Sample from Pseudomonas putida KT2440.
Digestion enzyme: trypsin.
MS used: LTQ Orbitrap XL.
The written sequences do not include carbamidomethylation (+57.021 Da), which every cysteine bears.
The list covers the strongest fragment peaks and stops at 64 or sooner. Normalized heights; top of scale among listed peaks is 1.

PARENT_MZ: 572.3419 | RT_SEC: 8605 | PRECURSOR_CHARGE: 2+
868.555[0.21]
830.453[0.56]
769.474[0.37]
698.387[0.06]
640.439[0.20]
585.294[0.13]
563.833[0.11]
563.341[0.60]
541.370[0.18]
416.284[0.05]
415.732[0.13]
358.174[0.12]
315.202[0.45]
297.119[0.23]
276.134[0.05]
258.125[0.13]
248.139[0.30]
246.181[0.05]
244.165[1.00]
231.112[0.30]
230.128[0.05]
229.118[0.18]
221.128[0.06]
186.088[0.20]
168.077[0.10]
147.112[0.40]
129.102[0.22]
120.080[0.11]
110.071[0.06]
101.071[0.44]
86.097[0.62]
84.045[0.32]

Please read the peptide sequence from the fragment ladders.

Precursor m/z 572.3419 at 2+ works out to 1142.669 Da neutral mass.

y series from the C-terminal end, starting value H2O + H+ (19.018):
y1 147.112: +128.094 = K
y2 244.165: +97.053 = P
y3 315.202: +71.037 = A
y5 541.370: +226.168 = perhaps L/I + L/I
y6 640.439: +99.069 = V
y7 769.474: +129.035 = E
y8 868.555: +99.081 = V
Mass difference, last y ion to MH+: 275.12 = tentatively F + Q, or K + M(+15.99), order unknown

These steps get as far as [gap 275.12]VEV[gap 226.168]APK, leaving the gaps open.

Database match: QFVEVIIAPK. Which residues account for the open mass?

275.12 = QF (calculated 275.127)
226.168 = II (calculated 226.168)
Total: 1142.670 Da calculated, 1142.669 Da from the precursor.

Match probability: 0.99
Peak assignments: immonium E-18 at 84.05; immonium L/I at 86.10; a1 at 101.07; immonium F at 120.08; y1-18 at 129.10; y1 at 147.11; int VE at 229.12; y2 at 244.17; a2 at 248.14; b2-18 at 258.13; b2 at 276.13; y3 at 315.20; b3-17 at 358.17; y5 at 541.37; precursor-18^2 at 563.34; precursor-17^2 at 563.83; y6 at 640.44; b6-18 at 698.39; y7 at 769.47; y8 at 868.56